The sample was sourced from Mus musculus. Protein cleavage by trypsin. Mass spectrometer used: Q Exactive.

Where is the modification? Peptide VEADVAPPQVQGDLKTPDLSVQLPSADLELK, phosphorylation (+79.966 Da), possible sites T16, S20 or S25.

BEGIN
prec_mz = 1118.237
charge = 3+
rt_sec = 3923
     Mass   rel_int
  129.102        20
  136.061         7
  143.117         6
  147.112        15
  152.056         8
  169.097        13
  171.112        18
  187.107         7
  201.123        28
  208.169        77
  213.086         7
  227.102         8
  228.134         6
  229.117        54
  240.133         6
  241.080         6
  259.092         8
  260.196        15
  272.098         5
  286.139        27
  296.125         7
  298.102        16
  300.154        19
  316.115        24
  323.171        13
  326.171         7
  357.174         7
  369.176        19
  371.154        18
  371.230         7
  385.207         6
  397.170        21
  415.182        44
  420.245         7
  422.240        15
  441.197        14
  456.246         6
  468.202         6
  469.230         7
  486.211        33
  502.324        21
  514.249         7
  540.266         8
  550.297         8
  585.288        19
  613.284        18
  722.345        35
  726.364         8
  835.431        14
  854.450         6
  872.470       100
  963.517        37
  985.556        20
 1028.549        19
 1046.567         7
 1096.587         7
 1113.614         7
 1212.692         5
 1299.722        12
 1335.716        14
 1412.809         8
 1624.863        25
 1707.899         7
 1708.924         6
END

Result: site T16, VEADVAPPQVQGDLKT(ph)PDLSVQLPSADLELK. y12+ at 1299.722, y13+ at 1412.809 and y15+ at 1624.863 can be matched with the modification on T16, but not with it on S20. With the modification on T16 there is a fit to y8+ at 872.470, y9+ at 985.556 and y15+ at 1624.863; with it on S25 there is not.

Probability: 0.99
Annotated peaks: y1+ 147.112, y2+ 260.196, y4+ 502.324, y8+ 872.470, y9+ 985.556, y10+ 1113.614, y11+ 1212.692, y12+ 1299.722, y13+ 1412.809, y15+ 1624.863, b2+ 229.117, b3+ 300.154, b4+ 415.182, b5+ 514.249, b6+ 585.288, y1-H2O+ 129.102, y3-H2O+ 371.230, y8-H2O+ 854.450, y10-NH3+ 1096.587, y16-H3PO4+ 1707.899, y25-H3PO4++ 1335.716, b4-H2O+ 397.170, a2+ 201.123, internal VA-CO 143.117, internal AP 169.097, internal VA 171.112, internal SV 187.107, internal PD 213.086, internal QV 228.134, internal ADV 286.139, internal EAD-H2O 298.102, internal EAD 316.115, internal PPQ 323.171, internal PDL 326.171, internal ADVA 357.174, internal PSAD 371.154, internal PPQV 422.240, internal PPQVQ 550.297, internal PSADLE 613.284